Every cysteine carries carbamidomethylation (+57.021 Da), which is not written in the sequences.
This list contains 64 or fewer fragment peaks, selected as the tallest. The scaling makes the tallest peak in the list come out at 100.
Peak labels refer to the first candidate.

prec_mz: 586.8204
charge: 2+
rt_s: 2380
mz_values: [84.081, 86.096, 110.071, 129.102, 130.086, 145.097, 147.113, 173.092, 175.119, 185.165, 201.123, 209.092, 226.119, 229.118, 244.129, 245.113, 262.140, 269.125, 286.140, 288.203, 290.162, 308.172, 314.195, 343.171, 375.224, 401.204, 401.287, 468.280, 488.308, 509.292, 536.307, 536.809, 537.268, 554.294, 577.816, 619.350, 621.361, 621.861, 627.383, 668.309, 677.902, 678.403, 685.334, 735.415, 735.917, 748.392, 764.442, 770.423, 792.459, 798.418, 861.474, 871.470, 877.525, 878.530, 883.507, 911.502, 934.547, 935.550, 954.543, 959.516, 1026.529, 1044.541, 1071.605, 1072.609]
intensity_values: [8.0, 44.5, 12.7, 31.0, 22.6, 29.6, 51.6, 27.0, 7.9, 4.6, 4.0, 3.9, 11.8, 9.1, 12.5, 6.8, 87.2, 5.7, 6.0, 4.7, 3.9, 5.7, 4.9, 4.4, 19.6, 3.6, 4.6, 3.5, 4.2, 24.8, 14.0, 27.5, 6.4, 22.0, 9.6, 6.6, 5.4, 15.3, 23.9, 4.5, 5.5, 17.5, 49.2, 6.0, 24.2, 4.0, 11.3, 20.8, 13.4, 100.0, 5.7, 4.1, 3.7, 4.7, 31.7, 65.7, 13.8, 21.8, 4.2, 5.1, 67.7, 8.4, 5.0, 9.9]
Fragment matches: y1+ +K at 147.113; y2+ +D at 262.140; y3+ +I at 375.224; y4+ +L at 488.308; y5+ +M at 619.350; y6+ +E at 748.392; y7+ +I at 861.474; y8++ +R at 509.292; b4+ at 554.294; b5+ +M at 685.334; b5++ at 343.171; b6+ +L at 798.418; b7+ +I at 911.502; b8+ +D at 1026.529; y1-H2O+ at 129.102; y1-NH3+ at 130.086; y2-H2O+ at 244.129; y2-NH3+ at 245.113; b4-NH3+ at 537.268; b5-NH3+ at 668.309; a6+ at 770.423; a7+ at 883.507; parent-H2O++ at 577.816; int. ID-CO at 201.123; int. ID at 229.118; imm K-NH3 at 84.081; imm L/I at 86.096
Peptide: [Delta:H(2)C(2)]-ERIEMLIDK
Probability: 60%

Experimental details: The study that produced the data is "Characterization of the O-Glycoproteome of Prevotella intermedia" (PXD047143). The sample material stems from Prevotella intermedia ATCC 25611 = DSM 20706. Digest: trypsin. The instrument in this experiment was Orbitrap Fusion Lumos; ions were fragmented by HCD.